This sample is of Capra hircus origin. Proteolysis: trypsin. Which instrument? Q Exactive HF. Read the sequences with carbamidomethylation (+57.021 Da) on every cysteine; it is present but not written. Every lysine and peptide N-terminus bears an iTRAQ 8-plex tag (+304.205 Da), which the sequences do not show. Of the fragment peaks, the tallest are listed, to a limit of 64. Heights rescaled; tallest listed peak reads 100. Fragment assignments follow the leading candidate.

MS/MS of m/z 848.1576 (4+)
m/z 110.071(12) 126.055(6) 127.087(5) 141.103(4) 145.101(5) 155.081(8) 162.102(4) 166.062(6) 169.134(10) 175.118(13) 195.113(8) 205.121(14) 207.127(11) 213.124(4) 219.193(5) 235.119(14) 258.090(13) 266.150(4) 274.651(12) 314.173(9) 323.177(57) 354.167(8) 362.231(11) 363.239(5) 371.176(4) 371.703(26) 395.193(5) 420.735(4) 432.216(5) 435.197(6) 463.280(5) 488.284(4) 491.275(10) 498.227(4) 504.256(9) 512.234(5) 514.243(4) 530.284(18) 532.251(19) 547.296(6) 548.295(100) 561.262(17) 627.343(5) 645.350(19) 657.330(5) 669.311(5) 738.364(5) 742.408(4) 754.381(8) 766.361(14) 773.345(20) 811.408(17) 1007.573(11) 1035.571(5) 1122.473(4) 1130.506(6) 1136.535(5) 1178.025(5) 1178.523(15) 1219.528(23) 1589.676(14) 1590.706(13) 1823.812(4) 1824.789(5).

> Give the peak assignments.
110.07: imm H | 127.09: int(GP-28) | 155.08: int(GP) | 175.12: y1 | 195.11: int(PP) | 235.12: int(HP) | 258.09: int(PC) | 266.15: int(PPA) | 362.23: b1 | 371.18: int(PCL) | 395.19: int(PPAE) | 432.22: y3 | 435.20: int(PAEH) | 463.28: a2 | 488.28: int(PPPPV) | 491.28: b2 | 530.28: b3-18 | 532.25: int(PPAEH) | 548.30: b3 | 561.26: y4 | 627.34: b4-18 | 645.35: b4 | 669.31: int(PAEHPH) | 742.41: b5 | 773.35: y6 | 1035.57: b8 | 1122.47: y9 | 1178.03: y20^2 | 1219.53: y10 | 1589.68: y13 | 1823.81: y15

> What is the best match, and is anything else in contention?
GEGPPPPVPPAEHPHPCLPGYEPDEQER 0.99

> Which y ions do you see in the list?
y1, y3, y4, y6, y9, y10, y13, y15 and y20.

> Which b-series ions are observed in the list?
b1, b2, b3, b4, b5 and b8.

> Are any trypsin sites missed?
No missed cleavages.

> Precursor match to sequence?
By calculation the m/z is 848.1595, which means an error of -2.3 ppm.